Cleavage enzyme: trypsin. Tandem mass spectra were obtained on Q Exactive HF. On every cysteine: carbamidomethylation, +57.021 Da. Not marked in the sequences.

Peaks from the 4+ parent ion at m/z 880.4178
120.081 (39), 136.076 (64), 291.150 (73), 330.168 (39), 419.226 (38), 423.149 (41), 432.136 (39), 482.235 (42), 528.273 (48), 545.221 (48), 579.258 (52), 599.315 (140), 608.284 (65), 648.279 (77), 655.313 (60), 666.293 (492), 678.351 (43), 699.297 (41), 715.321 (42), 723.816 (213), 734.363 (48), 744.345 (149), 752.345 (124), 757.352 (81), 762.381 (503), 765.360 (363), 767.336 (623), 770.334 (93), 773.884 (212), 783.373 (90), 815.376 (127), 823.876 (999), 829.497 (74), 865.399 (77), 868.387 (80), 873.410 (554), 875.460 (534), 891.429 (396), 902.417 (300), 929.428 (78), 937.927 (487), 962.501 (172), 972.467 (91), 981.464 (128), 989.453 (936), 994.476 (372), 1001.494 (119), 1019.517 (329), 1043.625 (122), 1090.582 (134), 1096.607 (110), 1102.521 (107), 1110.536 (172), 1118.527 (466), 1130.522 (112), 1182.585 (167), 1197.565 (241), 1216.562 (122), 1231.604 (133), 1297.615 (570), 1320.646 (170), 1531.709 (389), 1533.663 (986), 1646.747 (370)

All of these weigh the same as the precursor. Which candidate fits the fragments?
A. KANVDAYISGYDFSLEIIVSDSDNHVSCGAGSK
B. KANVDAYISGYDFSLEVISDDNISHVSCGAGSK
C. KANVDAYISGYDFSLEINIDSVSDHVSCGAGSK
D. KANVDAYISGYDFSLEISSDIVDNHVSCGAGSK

Option: B; peptide: KANVDAYISGYDFSLEVISDDNISHVSCGAGSK.

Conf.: 0.99
Peak identities: y16^2 = 823.88 | y15 = 1533.66 | y10 = 989.45 | y15^2 = 767.34 | b12 = 1297.62 | y17^2 = 873.41 | b8 = 875.46 | b7 = 762.38 | y7 = 666.29 | y18^2 = 937.93 | b14 = 1531.71 | y19^2 = 994.48 | y16 = 1646.75 | y8 = 765.36 | b10 = 1019.52 | y9 = 902.42 | y14^2 = 723.82 | b9 = 962.50 | b11 = 1182.59 | b6 = 599.32 | y12 = 1216.56 | b10-18 = 1001.49 | y11 = 1102.52 | b14-18^2 = 757.35 | y18-17^2 = 929.43 | y7-18 = 648.28 | immonium Y = 136.08 | y6 = 579.26 | b5 = 528.27 | internal-SGYD = 423.15 | immonium F = 120.08 | internal-SLE = 330.17 | internal-SDDN = 432.14 | y5 = 419.23